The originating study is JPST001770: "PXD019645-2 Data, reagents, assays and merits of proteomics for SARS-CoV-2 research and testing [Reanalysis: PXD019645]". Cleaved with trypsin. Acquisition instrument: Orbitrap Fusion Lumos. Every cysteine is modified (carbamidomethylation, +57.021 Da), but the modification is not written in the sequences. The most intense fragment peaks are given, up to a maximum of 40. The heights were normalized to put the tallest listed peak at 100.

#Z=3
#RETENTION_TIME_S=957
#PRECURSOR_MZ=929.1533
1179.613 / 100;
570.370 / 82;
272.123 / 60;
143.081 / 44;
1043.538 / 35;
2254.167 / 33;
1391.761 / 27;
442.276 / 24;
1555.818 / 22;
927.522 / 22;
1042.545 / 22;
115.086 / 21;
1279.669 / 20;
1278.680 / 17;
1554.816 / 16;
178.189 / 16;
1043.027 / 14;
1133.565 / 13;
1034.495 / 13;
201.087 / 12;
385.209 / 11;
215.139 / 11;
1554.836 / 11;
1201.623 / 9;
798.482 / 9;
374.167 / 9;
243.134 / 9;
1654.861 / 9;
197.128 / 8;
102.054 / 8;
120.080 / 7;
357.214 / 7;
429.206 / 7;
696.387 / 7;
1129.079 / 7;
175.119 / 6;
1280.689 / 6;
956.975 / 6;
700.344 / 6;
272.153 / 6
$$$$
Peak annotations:
175.119: y1
442.276: y4
570.370: y5
798.482: y7
927.522: y8
1042.545: y9
1179.613: y10
1278.680: y11
1391.761: y12
696.387: y12²⁺
1554.836: y13
2254.167: y20
143.081: b2
272.123: b3
385.209: b4
115.086: a2
357.214: a4
197.128: internal-LT-H2O
201.087: internal-AE
215.139: internal-LT
243.134: internal-EL
102.054: imm E
120.080: imm F
Leading candidate: AAELFGLTAEEVYLVHDELDKPLGR
P(correct): 0.99
Other possibilities: none
Molecular formula: C126H197N31O40 | Error: +1.7 ppm | Cleavages seen: 14 of 24 | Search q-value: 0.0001 | Measured neutral mass: 2784.438 Da | Order taken from the database: G6-V12, L19-D20, P22-G24